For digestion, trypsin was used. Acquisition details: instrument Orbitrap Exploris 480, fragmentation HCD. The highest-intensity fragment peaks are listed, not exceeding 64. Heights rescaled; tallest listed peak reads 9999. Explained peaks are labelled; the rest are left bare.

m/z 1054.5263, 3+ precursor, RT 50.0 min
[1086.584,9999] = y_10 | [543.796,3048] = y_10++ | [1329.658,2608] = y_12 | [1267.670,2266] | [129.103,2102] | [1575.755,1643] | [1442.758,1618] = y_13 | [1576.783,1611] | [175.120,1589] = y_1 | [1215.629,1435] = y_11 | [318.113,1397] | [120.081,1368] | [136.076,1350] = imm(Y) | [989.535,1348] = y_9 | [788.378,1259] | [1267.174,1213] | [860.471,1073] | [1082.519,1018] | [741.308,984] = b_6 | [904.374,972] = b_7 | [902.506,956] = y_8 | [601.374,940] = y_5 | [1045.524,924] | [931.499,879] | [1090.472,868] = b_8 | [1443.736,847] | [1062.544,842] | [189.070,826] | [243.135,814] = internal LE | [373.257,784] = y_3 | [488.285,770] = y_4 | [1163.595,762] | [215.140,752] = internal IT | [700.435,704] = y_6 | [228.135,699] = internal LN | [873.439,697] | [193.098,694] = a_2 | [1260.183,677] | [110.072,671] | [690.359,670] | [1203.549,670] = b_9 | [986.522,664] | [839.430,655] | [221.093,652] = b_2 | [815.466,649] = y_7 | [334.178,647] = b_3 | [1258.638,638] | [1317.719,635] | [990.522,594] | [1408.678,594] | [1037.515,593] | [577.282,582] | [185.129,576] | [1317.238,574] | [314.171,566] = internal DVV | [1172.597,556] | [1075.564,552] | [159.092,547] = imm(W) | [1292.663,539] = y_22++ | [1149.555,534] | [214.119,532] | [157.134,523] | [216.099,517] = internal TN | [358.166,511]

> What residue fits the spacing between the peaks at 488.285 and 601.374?
With a residue mass of 113.084, leucine or isoleucine (L/I) matches the gap of 113.089.

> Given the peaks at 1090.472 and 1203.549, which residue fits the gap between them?
Observed difference: 113.077. Matching residue: leucine or isoleucine (L/I). Residue mass: 113.084.

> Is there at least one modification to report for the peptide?
No.

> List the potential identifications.
GYLEDYYWITNTSILNEPSSDVIDVVR - 99%
Another precursor seems to contribute: GMEVDPADETMAGLLAEAMR, charge 2, m/z 1053.98; its peaks: b_2 189.070, b_3 318.113, y_5 577.282, y_8 860.471, y_10 1062.544, y_11 1163.595, y_15 1575.755